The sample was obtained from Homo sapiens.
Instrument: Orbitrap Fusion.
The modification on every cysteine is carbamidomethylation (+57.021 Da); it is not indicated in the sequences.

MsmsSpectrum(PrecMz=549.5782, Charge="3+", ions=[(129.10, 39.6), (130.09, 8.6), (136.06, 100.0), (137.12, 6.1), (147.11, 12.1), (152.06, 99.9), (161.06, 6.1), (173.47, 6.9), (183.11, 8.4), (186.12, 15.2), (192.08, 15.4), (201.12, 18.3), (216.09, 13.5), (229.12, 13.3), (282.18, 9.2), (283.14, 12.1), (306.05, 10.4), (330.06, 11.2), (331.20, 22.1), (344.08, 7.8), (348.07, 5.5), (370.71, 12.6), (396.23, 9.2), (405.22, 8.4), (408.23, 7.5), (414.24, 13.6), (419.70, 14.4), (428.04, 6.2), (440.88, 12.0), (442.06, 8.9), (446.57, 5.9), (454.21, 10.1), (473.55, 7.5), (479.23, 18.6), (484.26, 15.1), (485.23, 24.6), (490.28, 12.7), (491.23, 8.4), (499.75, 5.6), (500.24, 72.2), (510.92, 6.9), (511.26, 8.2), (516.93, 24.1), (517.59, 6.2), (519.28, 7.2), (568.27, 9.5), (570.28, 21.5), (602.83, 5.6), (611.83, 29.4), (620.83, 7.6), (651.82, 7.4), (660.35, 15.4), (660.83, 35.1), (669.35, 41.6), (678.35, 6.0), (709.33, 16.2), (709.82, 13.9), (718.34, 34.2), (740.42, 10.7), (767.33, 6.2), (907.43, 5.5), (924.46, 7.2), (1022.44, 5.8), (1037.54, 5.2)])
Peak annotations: 147.11 (y1 +K) | 331.20 (y3 +PS) | 419.70 (y7++) | 473.55 (y12+++) | 767.33 (y13++ +D) | 229.12 (b2 +ID) | 414.24 (b4 +GK) | 129.10 (y1-H2O) | 130.09 (y1-NH3) | 740.42 (y7-H3PO4) | 370.71 (y7-H3PO4++) | 454.21 (y8-H3PO4++) | 1022.44 (y9-H3PO4) | 568.27 (y10-H3PO4++) | 660.83 (y12-H3PO4++) | 718.34 (y13-H3PO4++) | 396.23 (b4-H2O) | 201.12 (a2)
Peptide call: IDGKLDS(+79.97)PSRS(+79.97)PSK
Certainty: leaning, 70%
Also possible: IDGKLDS(+79.97)PS(+79.97)RSPSK (doubtful, 25%)
Localization is not certain.
Organism: Homo sapiens
Precursor neutral mass: 1645.713 Da